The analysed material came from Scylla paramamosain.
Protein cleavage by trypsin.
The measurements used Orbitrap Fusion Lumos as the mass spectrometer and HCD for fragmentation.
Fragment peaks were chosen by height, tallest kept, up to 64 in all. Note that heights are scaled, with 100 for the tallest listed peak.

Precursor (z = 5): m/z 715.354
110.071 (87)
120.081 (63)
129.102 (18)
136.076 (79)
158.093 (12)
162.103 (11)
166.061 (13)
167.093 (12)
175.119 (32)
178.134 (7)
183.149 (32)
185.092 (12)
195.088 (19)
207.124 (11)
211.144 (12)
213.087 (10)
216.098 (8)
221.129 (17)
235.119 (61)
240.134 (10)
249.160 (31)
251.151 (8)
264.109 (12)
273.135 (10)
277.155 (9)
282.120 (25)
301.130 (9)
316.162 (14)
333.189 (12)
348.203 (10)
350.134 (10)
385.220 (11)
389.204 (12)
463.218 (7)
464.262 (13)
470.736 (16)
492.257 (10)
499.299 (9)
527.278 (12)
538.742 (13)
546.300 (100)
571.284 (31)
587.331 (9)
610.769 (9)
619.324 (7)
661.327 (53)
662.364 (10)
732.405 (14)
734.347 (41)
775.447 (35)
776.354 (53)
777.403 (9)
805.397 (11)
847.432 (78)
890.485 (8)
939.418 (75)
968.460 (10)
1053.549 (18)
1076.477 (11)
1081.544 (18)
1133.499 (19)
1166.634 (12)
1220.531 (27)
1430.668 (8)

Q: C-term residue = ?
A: R = arginine.

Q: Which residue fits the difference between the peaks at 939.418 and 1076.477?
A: The gap is 137.059, which matches histidine (H), residue mass 137.059.

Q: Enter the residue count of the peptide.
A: Number of residues: 32.

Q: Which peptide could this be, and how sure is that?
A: IYGEIRDPHLKELSQTFDPLSGHYDDGGVSAR
Conf.: 99%

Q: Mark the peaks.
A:
- 110.07: Imm-H
- 120.08: Imm-F
- 136.08: Imm-Y
- 158.09: y1-NH3
- 167.09: GH-CO internal
- 175.12: y1
- 183.15: PL-CO internal
- 185.09: DP-CO internal
- 195.09: GH internal
- 207.12: PH-CO internal
- 211.14: PL internal
- 213.09: DP internal
- 216.10: SQ internal
- 235.12: PH internal
- 249.16: a2
- 251.15: HL internal
- 264.11: SGH-H2O internal
- 273.14: HY-CO internal
- 277.16: b2
- 282.12: SGH internal
- 301.13: HY internal
- 316.16: b3-H2O
- 333.19: y3
- 348.20: PHL internal
- 350.13: YGE internal
- 385.22: IRD internal
- 463.22: b4
- 492.26: PLSGH internal
- 538.74: y10++
- 546.30: y6
- 610.77: y12++
- 661.33: y7
- 732.41: b6
- 776.35: y8
- 847.43: b7
- 939.42: y9
- 1053.55: a9
- 1076.48: y10
- 1081.54: b9
- 1133.50: y11
- 1220.53: y12
- 1430.67: y14